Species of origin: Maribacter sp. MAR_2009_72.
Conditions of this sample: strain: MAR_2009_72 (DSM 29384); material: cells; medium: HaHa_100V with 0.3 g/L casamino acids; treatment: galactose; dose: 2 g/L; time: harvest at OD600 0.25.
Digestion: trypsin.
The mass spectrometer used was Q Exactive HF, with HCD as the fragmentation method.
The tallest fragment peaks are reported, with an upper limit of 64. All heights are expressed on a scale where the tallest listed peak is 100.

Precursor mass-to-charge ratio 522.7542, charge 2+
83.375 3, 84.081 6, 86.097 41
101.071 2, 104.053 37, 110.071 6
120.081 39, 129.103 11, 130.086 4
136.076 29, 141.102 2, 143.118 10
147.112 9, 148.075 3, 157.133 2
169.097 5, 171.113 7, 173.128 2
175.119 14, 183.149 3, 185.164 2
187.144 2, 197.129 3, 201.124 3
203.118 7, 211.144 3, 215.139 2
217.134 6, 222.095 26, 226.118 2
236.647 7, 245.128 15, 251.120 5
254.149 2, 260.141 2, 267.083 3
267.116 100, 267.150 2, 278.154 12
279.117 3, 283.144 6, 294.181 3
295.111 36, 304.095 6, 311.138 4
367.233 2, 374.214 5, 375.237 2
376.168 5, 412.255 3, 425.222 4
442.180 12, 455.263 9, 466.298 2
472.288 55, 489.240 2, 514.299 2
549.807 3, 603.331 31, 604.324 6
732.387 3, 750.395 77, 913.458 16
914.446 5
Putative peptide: MYFMPLSR (0.70) or MYFMPISR (0.25)
The I/L forms fit the peaks equally well.
Observed mass: 1043.494 Da
Identified fragments, assuming the first: a2 at 267.116; y6 at 750.395; y4 at 472.288; imm. L/I at 86.097; imm. F at 120.081; imm. M at 104.053; b2 at 295.111; y5 at 603.331; imm. Y at 136.076; y7 at 913.458; y1 at 175.119; b3 at 442.180; y4-NH3 at 455.263; y4++ at 236.647; YF-CO internal at 283.144; FMP internal at 376.168; FM-CO internal at 251.120; YF internal at 311.138; FM internal at 279.117; LS internal at 201.124; PL-CO internal at 183.149; PL internal at 211.144; y6-H2O at 732.387; LS-CO internal at 173.128; y3 at 375.237